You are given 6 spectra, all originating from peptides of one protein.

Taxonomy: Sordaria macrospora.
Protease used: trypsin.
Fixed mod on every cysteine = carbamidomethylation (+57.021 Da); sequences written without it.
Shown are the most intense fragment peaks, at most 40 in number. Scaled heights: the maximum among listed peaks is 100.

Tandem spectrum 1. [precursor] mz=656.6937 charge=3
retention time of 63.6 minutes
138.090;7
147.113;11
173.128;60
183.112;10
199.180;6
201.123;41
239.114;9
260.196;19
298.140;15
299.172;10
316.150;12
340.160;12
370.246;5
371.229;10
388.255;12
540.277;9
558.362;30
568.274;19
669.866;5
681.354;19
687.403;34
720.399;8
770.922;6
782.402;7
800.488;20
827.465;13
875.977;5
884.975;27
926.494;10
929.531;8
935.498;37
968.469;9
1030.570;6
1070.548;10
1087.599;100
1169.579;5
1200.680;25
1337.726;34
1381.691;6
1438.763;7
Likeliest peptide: VTDLTTHIGTEIEGLQLK [0.99]
Assigned peaks:
  147.113 y1
  260.196 y2
  388.255 y3
  558.362 y5
  687.403 y6
  800.488 y7
  929.531 y8
  1030.570 y9
  1087.599 y10
  1200.680 y11
  201.123 b2
  316.150 b3
  370.246 y3-H2O
  371.229 y3-NH3
  926.494 y17-NH3++
  183.112 b2-H2O
  298.140 b3-H2O
  173.128 a2
  239.114 internal-TH
  299.172 internal-GLQ
  340.160 internal-TTH

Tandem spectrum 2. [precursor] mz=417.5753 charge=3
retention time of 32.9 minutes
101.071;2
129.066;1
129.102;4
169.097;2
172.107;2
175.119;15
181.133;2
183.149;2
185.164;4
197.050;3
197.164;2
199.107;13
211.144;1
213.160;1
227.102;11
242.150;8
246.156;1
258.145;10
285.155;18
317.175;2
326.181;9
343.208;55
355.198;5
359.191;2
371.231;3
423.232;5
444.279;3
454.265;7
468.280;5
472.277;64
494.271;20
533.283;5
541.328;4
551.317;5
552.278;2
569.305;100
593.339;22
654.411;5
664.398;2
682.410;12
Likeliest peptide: KETLPLPEPAR [0.99]
Assigned peaks:
  175.119 y1
  246.156 y2
  343.208 y3
  172.107 y3++
  569.305 y5
  285.155 y5++
  258.145 b2
  359.191 b3
  472.277 b4
  682.410 b6
  326.181 y3-NH3
  552.278 y5-NH3
  454.265 b4-H2O
  551.317 b5-H2O
  664.398 b6-H2O
  444.279 a4
  169.097 internal-PA
  183.149 internal-LP-CO
  199.107 internal-PE-CO
  211.144 internal-LP
  227.102 internal-PE
Likely co-fragmented peptide: GAIVAFTR [z=2] - b2 129.066, b3 242.150, y3 423.232, y4 494.271, y5 593.339

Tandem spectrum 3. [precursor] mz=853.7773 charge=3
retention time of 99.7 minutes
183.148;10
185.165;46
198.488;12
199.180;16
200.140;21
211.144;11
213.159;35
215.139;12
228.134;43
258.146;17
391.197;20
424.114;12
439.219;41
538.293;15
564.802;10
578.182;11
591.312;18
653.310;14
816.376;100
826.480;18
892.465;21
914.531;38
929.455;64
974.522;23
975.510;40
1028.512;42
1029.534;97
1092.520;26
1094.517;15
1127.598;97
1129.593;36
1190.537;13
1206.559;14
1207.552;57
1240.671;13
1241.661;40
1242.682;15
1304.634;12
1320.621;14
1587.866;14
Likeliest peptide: IVGLDKAESDVILNYLYDVYEK [0.99]
Assigned peaks:
  439.219 y3
  538.293 y4
  653.310 y5
  816.376 y6
  929.455 y7
  1092.520 y8
  1206.559 y9
  213.159 b2
  826.480 b8
  1028.512 b10
  1127.598 b11
  1240.671 b12
  258.146 y2-H2O
  185.165 a2
  200.140 internal-KA
  228.134 internal-LN
  391.197 internal-LNY

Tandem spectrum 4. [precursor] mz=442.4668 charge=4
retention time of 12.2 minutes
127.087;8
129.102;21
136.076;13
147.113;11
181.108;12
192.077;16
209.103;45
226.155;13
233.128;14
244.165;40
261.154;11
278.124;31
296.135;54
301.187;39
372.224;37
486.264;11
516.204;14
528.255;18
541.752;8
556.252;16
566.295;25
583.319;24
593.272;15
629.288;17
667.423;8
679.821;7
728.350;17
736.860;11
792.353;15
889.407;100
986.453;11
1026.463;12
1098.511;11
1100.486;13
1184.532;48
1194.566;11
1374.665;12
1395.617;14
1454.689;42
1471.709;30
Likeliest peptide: SAHPYLDREDPNAGPK [0.99]
Assigned peaks:
  147.113 y1
  244.165 y2
  301.187 y3
  372.224 y4
  486.264 y5
  583.319 y6
  1098.511 y10
  1374.665 y12
  1471.709 y13
  296.135 b3
  556.252 b5
  1184.532 b10
  1395.617 b12
  129.102 y1-H2O
  226.155 y2-H2O
  566.295 y6-NH3
  1194.566 y11-NH3
  1454.689 y13-NH3
  278.124 b3-H2O
  528.255 a5
  181.108 internal-AH-CO
  209.103 internal-AH
  516.204 internal-DRED
  136.076 Imm-Y

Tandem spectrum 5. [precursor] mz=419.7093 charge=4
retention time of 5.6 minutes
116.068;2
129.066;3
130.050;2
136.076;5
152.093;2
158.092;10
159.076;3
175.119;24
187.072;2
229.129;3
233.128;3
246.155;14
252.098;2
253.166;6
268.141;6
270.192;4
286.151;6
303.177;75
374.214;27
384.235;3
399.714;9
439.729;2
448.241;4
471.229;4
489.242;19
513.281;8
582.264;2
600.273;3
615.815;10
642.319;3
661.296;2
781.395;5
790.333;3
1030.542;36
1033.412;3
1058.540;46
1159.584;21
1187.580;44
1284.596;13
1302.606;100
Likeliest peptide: IRNEERPYEDAGAR [0.99]
Assigned peaks:
  175.119 y1
  246.155 y2
  303.177 y3
  152.093 y3++
  374.214 y4
  489.242 y5
  270.192 b2
  384.235 b3
  513.281 b4
  642.319 b5
  399.714 b6++
  448.241 b7++
  1058.540 b8
  1187.580 b9
  1302.606 b10
  158.092 y1-NH3
  229.129 y2-NH3
  286.151 y3-NH3
  471.229 y5-H2O
  600.273 y6-H2O
  253.166 b2-NH3
  781.395 b6-NH3
  439.729 b7-NH3++
  1284.596 b10-H2O
  1030.542 a8
  1159.584 a9
  129.066 internal-AG
  159.076 internal-DA-CO
  187.072 internal-DA
  136.076 Imm-Y

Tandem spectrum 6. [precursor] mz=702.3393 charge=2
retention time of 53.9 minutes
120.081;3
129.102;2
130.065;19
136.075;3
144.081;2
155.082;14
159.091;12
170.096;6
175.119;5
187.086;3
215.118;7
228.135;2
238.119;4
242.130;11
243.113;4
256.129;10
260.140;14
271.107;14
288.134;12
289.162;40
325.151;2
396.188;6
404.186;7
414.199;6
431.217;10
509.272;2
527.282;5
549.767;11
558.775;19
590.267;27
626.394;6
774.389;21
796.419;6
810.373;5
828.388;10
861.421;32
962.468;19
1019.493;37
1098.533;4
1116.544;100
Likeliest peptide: WTPGTSALWDNR [0.99]
Assigned peaks:
  175.119 y1
  289.162 y2
  404.186 y3
  590.267 y4
  774.389 y6
  861.421 y7
  431.217 y7++
  962.468 y8
  1019.493 y9
  1116.544 y10
  558.775 y10++
  288.134 b2
  1098.533 y10-H2O
  549.767 y10-H2O++
  260.140 a2
  155.082 internal-PG
  238.119 internal-TPG-H2O
  256.129 internal-TPG
  414.199 internal-PGTSA
  527.282 internal-PGTSAL
  159.091 Imm-W

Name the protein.
TauD/TfdA-like domain-containing protein (SMACR_12729, A0A8S8ZL79).

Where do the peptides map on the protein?
KETLPLPEPAR (18-28), IRNEERPYEDAGAR (58-71), VTDLTTHIGTEIEGLQLK (86-103), SAHPYLDREDPNAGPK (242-257), IVGLDKAESDVILNYLYDVYEK (287-308), WTPGTSALWDNR (318-329).

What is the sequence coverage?
Of the 385 residues in the protein, the peptides cover 93, or 24%.